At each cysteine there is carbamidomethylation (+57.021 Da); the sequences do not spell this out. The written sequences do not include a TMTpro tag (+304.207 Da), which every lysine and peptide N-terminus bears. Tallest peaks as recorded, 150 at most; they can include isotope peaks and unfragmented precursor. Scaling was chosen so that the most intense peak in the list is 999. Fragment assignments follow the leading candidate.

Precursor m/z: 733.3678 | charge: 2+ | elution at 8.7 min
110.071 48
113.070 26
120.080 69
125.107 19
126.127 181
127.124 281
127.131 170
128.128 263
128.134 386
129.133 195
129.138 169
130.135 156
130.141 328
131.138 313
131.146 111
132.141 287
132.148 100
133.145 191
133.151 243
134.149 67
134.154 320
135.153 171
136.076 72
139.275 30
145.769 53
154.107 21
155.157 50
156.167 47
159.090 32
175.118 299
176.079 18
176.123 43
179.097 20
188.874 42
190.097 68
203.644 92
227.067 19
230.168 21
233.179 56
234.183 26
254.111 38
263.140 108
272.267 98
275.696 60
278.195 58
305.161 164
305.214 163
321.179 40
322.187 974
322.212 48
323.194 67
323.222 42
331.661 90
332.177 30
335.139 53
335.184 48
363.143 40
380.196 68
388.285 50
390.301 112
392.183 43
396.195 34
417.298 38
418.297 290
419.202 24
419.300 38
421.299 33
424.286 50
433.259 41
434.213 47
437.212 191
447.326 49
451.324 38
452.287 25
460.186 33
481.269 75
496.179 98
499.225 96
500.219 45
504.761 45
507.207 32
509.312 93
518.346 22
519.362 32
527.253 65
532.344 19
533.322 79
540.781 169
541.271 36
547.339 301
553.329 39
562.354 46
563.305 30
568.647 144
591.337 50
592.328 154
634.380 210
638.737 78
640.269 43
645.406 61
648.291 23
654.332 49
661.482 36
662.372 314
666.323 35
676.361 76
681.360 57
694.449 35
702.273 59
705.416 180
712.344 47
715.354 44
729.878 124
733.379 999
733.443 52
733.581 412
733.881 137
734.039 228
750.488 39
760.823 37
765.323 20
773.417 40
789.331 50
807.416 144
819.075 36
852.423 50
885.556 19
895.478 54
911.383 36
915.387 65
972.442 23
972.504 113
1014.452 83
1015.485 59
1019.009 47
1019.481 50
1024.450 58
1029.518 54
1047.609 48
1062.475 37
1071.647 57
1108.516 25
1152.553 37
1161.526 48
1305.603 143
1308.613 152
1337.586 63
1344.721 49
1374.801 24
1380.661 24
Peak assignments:
120.080 immonium F
126.127 tag reporter
127.124 tag reporter
127.131 tag reporter
128.128 tag reporter
128.134 tag reporter
129.133 tag reporter
129.138 tag reporter
130.135 tag reporter
130.141 tag reporter
131.138 tag reporter
131.146 tag reporter
132.141 tag reporter
132.148 tag reporter
133.145 tag reporter
133.151 tag reporter
134.149 tag reporter
134.154 tag reporter
135.153 tag reporter
136.076 immonium Y
175.118 y1
176.123 y1 13C
305.161 y2-NH3
305.214 whole tag
322.187 y2
392.183 internal-EYV
419.202 y3-H2O
424.286 a1
437.212 y3
452.287 b1
499.225 y8-NH3++
507.207 internal-YVED
509.312 b2
648.291 y5-NH3
1014.452 y8
1029.518 b6
Candidate peptides:
1. FGEYVEDFR: 95%
Modifications: only the fixed ones; Elemental formula: C62[13C]7H97N13[15N]2O20; Share of listed intensity explained: 42%; Bonds covered: 5 of 8; Protein match: GRAM domain-containing protein 4 (GRAMD4, Q6IC98); Residues: 174-182; Residues the ladder does not order: E3-E6

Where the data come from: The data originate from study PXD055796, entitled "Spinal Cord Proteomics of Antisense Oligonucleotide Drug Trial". This one is from Homo sapiens. The sample: run type: fraction series; material: spinal cord tissue; extract: high-pH reversed-phase peptide fraction; fraction: 58. Proteins were proteolysed with trypsin. Instrument: Orbitrap Astral (fragmentation by HCD).